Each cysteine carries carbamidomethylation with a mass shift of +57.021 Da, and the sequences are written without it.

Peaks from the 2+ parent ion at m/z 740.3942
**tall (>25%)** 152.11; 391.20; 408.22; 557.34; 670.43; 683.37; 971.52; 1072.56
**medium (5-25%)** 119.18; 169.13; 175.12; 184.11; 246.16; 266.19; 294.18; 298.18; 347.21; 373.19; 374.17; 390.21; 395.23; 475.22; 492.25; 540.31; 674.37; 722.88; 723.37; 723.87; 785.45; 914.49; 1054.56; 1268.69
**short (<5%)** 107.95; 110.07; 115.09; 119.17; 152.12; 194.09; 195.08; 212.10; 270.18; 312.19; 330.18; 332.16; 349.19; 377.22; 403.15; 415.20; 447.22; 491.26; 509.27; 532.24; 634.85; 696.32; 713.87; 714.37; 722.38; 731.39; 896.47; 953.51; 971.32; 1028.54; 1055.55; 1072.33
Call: NPK[Crotonyl]TGEDIPITAR
Certainty: high
PTMs: crotonylation on K3
Molecular formula: C64H106N18O22
Intensity explained: 71%
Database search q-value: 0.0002
Residues whose order the peaks leave open: P9-I10
Explained peaks: 175.12 y1, 246.16 y2, 347.21 y3, 557.34 y5, 670.43 y6, 785.45 y7, 914.49 y8, 971.52 y9, 1072.56 y10, 1268.69 y11, 634.85 y11++, 683.37 y12++, 212.10 b2, 408.22 b3, 509.27 b4, 330.18 y3-NH3, 540.31 y5-NH3, 953.51 y9-H2O, 1054.56 y10-H2O, 1055.55 y10-NH3, 674.37 y12-H2O++, 194.09 b2-H2O, 195.08 b2-NH3, 390.21 b3-H2O, 391.20 b3-NH3, 491.26 b4-H2O, 492.25 b4-NH3, 184.11 a2, 731.39 precursor-H2O++, 266.19 int. PK[Crotonyl]-CO, 270.18 int. K[Crotonyl]T-CO, 294.18 int. PK[Crotonyl], 298.18 int. K[Crotonyl]T, 312.19 int. PIT, 377.22 int. PK[Crotonyl]T-H2O, 395.23 int. PK[Crotonyl]T, 403.15 int. TGED, 696.32 int. PK[Crotonyl]TGED

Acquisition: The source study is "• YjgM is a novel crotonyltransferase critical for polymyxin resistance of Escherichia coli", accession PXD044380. Source organism: Escherichia coli. Conditions of this sample: material: whole-cell protein; genotype: wild type; extract: crotonyl-lysine peptide enrichment. Digested with trypsin. The measurements used Q Exactive as the mass spectrometer and HCD for fragmentation.